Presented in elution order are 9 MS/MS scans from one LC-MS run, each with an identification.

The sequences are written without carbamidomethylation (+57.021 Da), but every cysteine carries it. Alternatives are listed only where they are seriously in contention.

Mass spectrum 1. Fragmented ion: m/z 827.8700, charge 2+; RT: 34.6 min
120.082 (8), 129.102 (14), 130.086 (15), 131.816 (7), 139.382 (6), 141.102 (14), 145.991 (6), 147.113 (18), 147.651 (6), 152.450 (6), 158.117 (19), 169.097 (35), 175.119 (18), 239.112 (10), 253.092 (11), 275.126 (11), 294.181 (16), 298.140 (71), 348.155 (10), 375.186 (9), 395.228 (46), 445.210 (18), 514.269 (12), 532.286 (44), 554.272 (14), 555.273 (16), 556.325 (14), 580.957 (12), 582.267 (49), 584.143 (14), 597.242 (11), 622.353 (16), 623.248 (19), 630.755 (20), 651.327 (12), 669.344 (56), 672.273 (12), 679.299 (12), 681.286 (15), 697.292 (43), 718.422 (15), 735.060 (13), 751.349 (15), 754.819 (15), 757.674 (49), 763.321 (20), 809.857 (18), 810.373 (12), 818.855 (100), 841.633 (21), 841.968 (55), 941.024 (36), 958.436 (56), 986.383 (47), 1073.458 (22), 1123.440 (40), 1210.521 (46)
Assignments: 818.855 parent-18(2+); 298.140 b3; 669.344 y5; 958.436 y8; 582.267 b5; 986.383 b9; 1210.521 y10; 395.228 y3; 532.286 y4; 697.292 b6; 1123.440 b10; 169.097 b2; 1073.458 y9; 630.755 b11(2+); 147.113 y1; 445.210 b4; 294.181 y2; 130.086 y1-17; 754.819 b13(2+); 129.102 y1-18; 141.102 a2; 554.272 a5; 679.299 y11(2+); 672.273 b12-18(2+); 275.126 int. HH; 253.092 int. HD; 348.155 int. AEF; 239.112 int. HT; 120.082 immonium F
Leading candidate: PAEFHDSSDHHTFK (high)
Calculated monoisotopic mass: 1653.7172 Da
Precursor error: +5.0 ppm
Backbone bonds with an ion: 10 of 13
Protein: Reticulocalbin-1 (RCN1, Q15293)
Precursor neutral mass: 1653.725 Da

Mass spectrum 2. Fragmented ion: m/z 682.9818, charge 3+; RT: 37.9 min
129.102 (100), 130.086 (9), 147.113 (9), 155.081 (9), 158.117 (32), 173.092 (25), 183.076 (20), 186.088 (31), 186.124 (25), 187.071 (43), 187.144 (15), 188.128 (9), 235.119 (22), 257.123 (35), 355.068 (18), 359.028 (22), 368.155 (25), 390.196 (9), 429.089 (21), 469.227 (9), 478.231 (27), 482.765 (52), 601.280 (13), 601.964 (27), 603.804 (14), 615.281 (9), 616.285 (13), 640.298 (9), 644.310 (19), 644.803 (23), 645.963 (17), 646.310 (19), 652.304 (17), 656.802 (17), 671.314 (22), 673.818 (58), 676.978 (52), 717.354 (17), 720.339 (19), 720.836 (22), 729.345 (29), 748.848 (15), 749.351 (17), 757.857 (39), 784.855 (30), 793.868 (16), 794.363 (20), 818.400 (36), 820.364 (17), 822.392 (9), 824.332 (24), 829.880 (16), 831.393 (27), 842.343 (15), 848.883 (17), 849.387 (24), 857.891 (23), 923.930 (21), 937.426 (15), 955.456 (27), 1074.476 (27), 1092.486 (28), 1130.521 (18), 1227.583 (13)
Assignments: 676.978 parent-18(3+); 187.071 y2-18; 757.857 y15(2+); 818.400 y9; 257.123 int. AGQ; 186.088 int. GQ; 784.855 b15-18(2+); 729.345 y14(2+); 1092.486 b10; 831.393 y16(2+); 1074.476 b10-18; 478.231 y10(2+); 955.456 y10; 186.124 int. GK; 173.092 a2; 368.155 b4-18; 849.387 b17-17(2+); 824.332 b8-18; 857.891 b17(2+); 720.836 b14-18(2+); 923.930 y18(2+); 183.076 b2-18; 646.310 y7; 720.339 y14-18(2+); 717.354 y8; 848.883 b17-18(2+); 656.802 b12-18(2+); 820.364 b16-18(2+); 749.351 y15-17(2+); 652.304 y13-17(2+); 793.868 b15(2+); 842.343 b8; 937.426 b9-18; 748.848 y15-18(2+); 469.227 y10-18(2+); 615.281 b11(2+); 822.392 y16-18(2+); 390.196 y4
Leading candidate: EAGQFGHDIHHTAGQAGKEG (very high)
Calculated monoisotopic mass: 2045.9304 Da
Precursor error: -3.3 ppm
Backbone bonds with an ion: 12 of 19
Protein: Suprabasin (SBSN, Q6UWP8)
Precursor neutral mass: 2045.924 Da

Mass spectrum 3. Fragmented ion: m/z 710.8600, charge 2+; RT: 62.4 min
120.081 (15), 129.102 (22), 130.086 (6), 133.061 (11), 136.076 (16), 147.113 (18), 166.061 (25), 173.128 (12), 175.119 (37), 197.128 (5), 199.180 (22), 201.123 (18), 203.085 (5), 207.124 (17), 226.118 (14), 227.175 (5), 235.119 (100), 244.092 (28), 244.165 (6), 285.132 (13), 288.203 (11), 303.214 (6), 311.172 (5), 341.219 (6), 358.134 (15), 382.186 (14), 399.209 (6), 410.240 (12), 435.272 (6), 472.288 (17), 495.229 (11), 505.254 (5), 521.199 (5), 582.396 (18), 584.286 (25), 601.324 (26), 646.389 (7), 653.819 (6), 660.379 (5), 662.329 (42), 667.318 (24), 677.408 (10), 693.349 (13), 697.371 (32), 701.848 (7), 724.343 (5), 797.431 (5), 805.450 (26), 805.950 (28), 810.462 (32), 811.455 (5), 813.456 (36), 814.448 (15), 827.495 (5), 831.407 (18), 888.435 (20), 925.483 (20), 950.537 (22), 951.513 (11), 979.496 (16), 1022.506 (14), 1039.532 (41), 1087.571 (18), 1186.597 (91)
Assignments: 235.119 b2; 1186.597 y10; 662.329 y11(2+); 1039.532 y9; 175.119 y1; 810.462 y7; 697.371 y6; 584.286 y5; 199.180 int. IL-28; 925.483 y8; 207.124 a2; 120.081 immonium F; 1022.506 b9; 382.186 b3; 285.132 int. HF; 701.848 parent-18(2+); 653.819 y11-17(2+); 399.209 y3; 724.343 b6; 227.175 int. IL
Leading candidate: PHFNDILGQHSR (high)
Calculated monoisotopic mass: 1419.7007 Da
Precursor error: +3.3 ppm
Backbone bonds with an ion: 9 of 11
Protein: Casein kinase II subunit alpha' (CSNK2A2, P19784)
Precursor neutral mass: 1419.705 Da

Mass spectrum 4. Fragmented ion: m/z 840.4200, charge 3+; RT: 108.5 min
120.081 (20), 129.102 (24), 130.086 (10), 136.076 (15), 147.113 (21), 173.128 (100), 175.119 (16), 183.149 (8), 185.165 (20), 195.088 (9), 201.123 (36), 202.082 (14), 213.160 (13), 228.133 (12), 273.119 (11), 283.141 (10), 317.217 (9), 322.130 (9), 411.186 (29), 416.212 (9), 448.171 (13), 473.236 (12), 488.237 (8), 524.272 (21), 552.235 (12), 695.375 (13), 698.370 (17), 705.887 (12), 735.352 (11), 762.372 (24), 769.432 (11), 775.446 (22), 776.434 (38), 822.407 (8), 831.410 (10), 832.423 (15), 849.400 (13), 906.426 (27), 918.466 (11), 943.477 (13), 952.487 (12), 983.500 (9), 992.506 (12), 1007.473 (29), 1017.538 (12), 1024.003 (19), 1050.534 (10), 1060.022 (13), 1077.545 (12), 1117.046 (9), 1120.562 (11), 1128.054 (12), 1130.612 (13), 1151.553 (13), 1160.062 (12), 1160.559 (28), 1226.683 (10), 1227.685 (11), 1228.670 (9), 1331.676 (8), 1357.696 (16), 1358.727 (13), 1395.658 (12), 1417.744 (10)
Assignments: 173.128 a2; 201.123 b2; 1007.473 y9; 1160.559 y23(2+) 13C; 906.426 y8; 129.102 y1-18; 762.372 y6; 147.113 y1; 1024.003 y20(2+); 698.370 y6-64; 202.082 int. GSG; 1151.553 y23-17(2+); 943.477 y9-64; 849.400 y7; 1160.062 y23(2+); 552.235 y4; 1395.658 y13; 473.236 b5; 1128.054 y23-64(2+); 1120.562 y10; 273.119 int. SNA; 130.086 y1-17; 1331.676 y13-64; 488.237 y4-64
Leading candidate: SISNAGSGLLSHSSTLTGSPIM(+15.99)EEK (high)
Calculated monoisotopic mass: 2518.2221 Da
Precursor error: +6.4 ppm
Backbone bonds with an ion: 10 of 24
Protein: Angiomotin (AMOT, Q4VCS5)
Precursor neutral mass: 2518.238 Da

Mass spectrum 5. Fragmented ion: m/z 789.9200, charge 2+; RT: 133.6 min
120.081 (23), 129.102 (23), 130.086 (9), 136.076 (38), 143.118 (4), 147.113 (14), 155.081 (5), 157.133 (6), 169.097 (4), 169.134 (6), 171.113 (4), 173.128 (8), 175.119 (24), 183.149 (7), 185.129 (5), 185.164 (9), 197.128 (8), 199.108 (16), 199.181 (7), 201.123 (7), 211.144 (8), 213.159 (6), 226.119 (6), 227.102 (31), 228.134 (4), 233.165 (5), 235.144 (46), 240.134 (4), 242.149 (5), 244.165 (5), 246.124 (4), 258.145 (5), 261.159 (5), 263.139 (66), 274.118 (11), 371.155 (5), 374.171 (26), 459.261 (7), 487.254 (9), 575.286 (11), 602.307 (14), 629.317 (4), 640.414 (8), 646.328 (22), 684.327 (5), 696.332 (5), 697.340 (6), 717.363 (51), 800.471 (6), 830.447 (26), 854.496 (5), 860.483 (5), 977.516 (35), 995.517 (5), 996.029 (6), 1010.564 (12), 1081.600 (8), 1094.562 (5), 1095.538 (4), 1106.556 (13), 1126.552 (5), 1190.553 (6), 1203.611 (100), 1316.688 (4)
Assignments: 1203.611 y11; 263.139 b2; 717.363 y7; 235.144 a2; 136.076 immonium Y; 977.516 y9; 227.102 int. PE; 374.171 int. PEF; 830.447 y8; 175.119 y1; 120.081 immonium F; 646.328 y6; 199.108 int. PE-28; 1106.556 y10; 575.286 y5; 487.254 int. IPEF; 211.144 int. IP; 183.149 int. IP-28; 157.133 int. IA-28; 185.129 int. IA; 233.165 int. FI-28; 261.159 int. FI; 1316.688 y12
Leading candidate: VYIPEFIAANQSAR (high)
Calculated monoisotopic mass: 1577.8202 Da
Precursor error: +3.3 ppm
Backbone bonds with an ion: 9 of 13
Protein: Inositol-3-phosphate synthase 1 (ISYNA1, Q9NPH2)
Precursor neutral mass: 1577.825 Da

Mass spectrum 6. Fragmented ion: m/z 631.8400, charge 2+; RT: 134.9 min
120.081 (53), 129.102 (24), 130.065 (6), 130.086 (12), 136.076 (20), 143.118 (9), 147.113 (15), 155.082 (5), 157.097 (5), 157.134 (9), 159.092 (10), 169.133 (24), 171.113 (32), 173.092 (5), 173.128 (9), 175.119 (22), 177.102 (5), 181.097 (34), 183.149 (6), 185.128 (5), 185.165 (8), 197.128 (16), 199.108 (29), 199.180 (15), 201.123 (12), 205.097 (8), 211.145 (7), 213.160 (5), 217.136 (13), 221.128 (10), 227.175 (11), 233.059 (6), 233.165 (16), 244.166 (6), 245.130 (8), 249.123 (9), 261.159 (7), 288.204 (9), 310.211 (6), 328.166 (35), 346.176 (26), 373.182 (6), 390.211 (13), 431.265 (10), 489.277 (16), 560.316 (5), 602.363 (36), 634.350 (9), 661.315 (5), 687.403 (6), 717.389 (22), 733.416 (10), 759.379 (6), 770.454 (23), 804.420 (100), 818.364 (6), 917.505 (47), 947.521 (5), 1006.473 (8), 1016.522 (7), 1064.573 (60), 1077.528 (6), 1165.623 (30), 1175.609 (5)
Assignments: 804.420 y8; 1064.573 y10; 120.081 immonium F; 917.505 y9; 602.363 y6; 328.166 b3-18; 181.097 b2-18; 171.113 a2; 1165.623 y11; 199.108 b2; 346.176 b3; 129.102 int. VG-28; 175.119 y1; 717.389 y7; 489.277 y5; 233.165 int. FI-28; 390.211 y4; 201.123 int. IS; 221.128 int. TF-28; 173.128 int. IS-28; 249.123 int. TF; 185.165 int. IV-28; 261.159 int. FI; 373.182 y4-17; 213.160 int. IV; 157.097 int. VG; 661.315 b6
Leading candidate: PTFISDIVGASR (very high)
Calculated monoisotopic mass: 1261.6667 Da
Precursor error: -1.0 ppm
Backbone bonds with an ion: 9 of 11
Protein: Exportin-1 (XPO1, O14980)
Precursor neutral mass: 1261.665 Da

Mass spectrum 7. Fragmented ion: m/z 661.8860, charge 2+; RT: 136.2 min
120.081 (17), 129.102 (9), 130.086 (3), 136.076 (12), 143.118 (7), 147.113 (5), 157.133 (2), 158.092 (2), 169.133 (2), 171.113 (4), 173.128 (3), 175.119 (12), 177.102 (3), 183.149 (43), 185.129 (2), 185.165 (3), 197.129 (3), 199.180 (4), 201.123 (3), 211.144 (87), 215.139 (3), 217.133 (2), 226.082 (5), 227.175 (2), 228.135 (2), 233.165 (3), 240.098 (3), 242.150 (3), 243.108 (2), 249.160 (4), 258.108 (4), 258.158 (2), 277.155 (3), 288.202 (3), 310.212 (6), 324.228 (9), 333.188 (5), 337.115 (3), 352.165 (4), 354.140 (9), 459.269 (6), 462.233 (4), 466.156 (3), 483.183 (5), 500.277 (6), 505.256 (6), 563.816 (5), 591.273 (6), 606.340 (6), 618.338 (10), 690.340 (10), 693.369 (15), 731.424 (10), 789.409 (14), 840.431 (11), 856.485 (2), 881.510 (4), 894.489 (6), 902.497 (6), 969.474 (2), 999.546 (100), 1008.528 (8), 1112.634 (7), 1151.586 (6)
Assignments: 999.546 y9; 211.144 b2; 183.149 a2; 789.409 y7; 175.119 y1; 690.340 y6; 324.228 b3; 1112.634 y10; 310.212 int. PIV; 591.273 y5; 902.497 y8; 500.277 y9(2+); 333.188 y3; 462.233 y4; 199.180 int. LI-28; 227.175 int. LI; 158.092 y1-17
Leading candidate: PLIPIVVEQ(+0.98)TGR (very high)
Calculated monoisotopic mass: 1321.7606 Da
Precursor error: -2.3 ppm
Backbone bonds with an ion: 9 of 11
Protein: ATP-dependent Clp protease proteolytic subunit, mitochondrial (CLPP, Q16740)
Precursor neutral mass: 1321.757 Da

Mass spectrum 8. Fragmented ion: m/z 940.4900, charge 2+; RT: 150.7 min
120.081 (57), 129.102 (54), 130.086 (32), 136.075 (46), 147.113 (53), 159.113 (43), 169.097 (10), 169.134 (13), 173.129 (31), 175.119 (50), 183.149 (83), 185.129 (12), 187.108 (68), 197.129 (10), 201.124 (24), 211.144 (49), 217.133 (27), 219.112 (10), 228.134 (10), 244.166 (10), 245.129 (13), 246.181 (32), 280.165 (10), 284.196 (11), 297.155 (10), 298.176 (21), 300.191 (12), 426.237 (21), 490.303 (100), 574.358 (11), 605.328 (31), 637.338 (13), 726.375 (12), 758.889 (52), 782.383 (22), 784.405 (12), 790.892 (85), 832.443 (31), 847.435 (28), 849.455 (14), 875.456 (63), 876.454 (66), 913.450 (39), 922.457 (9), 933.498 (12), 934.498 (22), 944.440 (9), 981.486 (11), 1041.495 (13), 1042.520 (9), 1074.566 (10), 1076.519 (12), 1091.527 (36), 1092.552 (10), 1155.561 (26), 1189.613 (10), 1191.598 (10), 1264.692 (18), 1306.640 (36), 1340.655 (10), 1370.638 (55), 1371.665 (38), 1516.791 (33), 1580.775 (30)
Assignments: 490.303 y4; 790.892 y13(2+); 183.149 int. LP-28; 187.108 b2; 120.081 immonium F; 1370.638 y11; 129.102 y1-18; 147.113 y1; 758.889 y13-64(2+); 211.144 int. LP; 159.113 a2; 913.450 y7; 1306.640 y11-64; 130.086 y1-17; 246.181 y2; 173.129 int. LS-28; 1580.775 y13; 847.435 y14(2+); 217.133 int. PF-28; 201.124 int. LS; 782.383 y13-17(2+); 298.176 int. PLS; 426.237 int. PLSQ; 849.455 y7-64; 245.129 int. PF; 637.338 y5; 784.405 y6; 300.191 b3; 280.165 int. PLS-18; 169.097 b2-18
Leading candidate: SVLPLSQNQEFM(+15.99)PFVK (high)
Calculated monoisotopic mass: 1878.9550 Da
Precursor error: +5.6 ppm
Backbone bonds with an ion: 9 of 15
Protein: Glycine--tRNA ligase (GARS1, P41250)
Precursor neutral mass: 1878.965 Da

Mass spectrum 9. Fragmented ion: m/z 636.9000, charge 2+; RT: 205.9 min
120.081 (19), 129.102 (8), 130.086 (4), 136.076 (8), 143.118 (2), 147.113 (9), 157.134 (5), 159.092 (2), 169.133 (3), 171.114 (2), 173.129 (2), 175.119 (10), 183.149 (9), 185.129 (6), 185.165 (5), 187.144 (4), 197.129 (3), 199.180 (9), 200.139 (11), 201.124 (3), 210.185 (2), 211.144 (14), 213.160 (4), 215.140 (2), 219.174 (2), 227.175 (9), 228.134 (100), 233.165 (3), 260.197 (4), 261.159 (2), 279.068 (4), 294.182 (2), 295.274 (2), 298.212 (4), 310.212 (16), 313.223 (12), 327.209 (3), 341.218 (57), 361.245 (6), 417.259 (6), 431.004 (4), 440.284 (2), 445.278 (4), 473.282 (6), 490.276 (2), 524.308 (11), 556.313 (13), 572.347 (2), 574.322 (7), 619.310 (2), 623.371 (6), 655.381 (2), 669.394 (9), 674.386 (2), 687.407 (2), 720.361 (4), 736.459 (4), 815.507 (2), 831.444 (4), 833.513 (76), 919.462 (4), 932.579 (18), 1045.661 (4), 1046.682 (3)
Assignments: 228.134 b2; 833.513 y7; 341.218 b3; 932.579 y8; 310.212 int. LVP; 211.144 int. PL; 313.223 a3; 524.308 y4; 200.139 a2; 199.180 int. LL-28; 147.113 y1; 227.175 int. LL; 183.149 int. PL-28; 129.102 y1-18; 136.076 immonium Y; 574.322 int. PLVYT; 623.371 y5; 361.245 y3; 417.259 y7(2+); 185.165 int. LV-28; 130.086 y1-17; 1045.661 y9; 260.197 y2; 213.160 int. LV; 736.459 y6; 187.144 int. TI-28; 197.129 int. VP; 169.133 int. VP-28; 687.407 int. PLVYTI; 215.140 int. TI; 815.507 y7-18; 440.284 b4
Leading candidate: (+43.01)-ALLVPLVYTIK (very high)
Calculated monoisotopic mass: 1271.7853 Da
Precursor error: +0.1 ppm
Backbone bonds with an ion: 9 of 10
Protein: Cytochrome c1, heme protein, mitochondrial (CYC1, P08574)
Precursor neutral mass: 1271.785 Da

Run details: Source organism: Homo sapiens. Conditions of this sample: run type: fraction series; strain: HEK293; material: cells; dose: 250 µg peptide; fraction: 05. The fragmentation method was HCD.